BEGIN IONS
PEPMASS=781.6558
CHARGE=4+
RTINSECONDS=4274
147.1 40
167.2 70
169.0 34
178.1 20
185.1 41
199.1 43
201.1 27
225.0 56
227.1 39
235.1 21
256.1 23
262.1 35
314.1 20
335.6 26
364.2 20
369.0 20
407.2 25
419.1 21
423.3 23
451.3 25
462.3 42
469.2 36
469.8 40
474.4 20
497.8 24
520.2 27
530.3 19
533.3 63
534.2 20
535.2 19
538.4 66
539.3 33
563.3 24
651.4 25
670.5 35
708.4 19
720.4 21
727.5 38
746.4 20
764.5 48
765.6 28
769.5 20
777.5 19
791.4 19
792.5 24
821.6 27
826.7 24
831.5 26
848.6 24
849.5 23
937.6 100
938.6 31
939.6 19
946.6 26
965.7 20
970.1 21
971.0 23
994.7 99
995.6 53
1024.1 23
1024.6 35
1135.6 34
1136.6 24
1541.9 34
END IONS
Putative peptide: LLSHSLLVTLAC[Carbamidomethyl]H[Carbamidomethyl]HPSDFTPAVHASLDK (25%); alternatively LLSHSLLVTLAC[Carbamidomethyl]HH[Carbamidomethyl]PSDFTPAVHASLDK (25%); alternatively LLSHSLLVTLAC[Carbamidomethyl]HHPSDFTPAVH[Carbamidomethyl]ASLDK (20%); alternatively LLSHSLLVTLAC[Carbamidomethyl]HHPSD[Carbamidomethyl]FTPAVHASLDK (10%)
Annotated peaks (top candidate): 147.1 -> y1; 199.1 -> a2; 227.1 -> b2; 262.1 -> y2; 314.1 -> b3; 451.3 -> b4; 462.3 -> y4; 469.2 -> y9^2; 533.3 -> y5; 534.2 -> y5 isotope; 538.4 -> b5; 651.4 -> b6; 670.5 -> y6; 746.4 -> b7-H2O; 764.5 -> b7; 765.6 -> b7 isotope; 769.5 -> y7; 777.5 -> prec-H2O^4; 937.6 -> y9; 938.6 -> y9 isotope; 946.6 -> b9-H2O; 970.1 -> b17^2; 1024.1 -> y18^2

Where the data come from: Cleaved with trypsin. Spectra were acquired by HCD fragmentation. The fragment scans are low resolution (about ±0.5 m/z).